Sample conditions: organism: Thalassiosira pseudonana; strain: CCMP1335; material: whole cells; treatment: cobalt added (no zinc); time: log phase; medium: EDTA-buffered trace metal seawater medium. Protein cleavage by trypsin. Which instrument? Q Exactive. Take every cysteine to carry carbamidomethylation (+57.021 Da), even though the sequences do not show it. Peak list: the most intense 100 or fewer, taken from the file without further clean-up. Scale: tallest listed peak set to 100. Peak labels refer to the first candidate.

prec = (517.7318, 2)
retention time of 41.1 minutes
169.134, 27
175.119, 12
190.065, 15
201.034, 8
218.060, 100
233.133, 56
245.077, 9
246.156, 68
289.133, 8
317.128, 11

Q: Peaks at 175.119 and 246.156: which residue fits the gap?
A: The gap equals 71.037 and corresponds to alanine (A), which has a residue mass of 71.037.

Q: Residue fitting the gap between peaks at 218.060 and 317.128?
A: The two peaks differ by 99.068; this matches valine (V), residue mass 99.068.

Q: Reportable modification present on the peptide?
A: No modification to report.

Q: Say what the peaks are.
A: [(218.060, "b2"), (246.156, "y2"), (190.065, "a2"), (175.119, "y1"), (317.128, "b3"), (245.077, "internal-DE"), (289.133, "a3")]

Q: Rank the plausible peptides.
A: CGVDELDAR
Estimated confidence: 99%
Runners-up: -

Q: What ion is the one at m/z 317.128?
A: You are looking at b3 at m/z 317.128, which corresponds to the first 3 residues (CGV), charge 1+.

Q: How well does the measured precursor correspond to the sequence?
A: Expected m/z 517.7322; deviation -0.8 ppm.

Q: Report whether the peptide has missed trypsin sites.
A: Zero missed sites.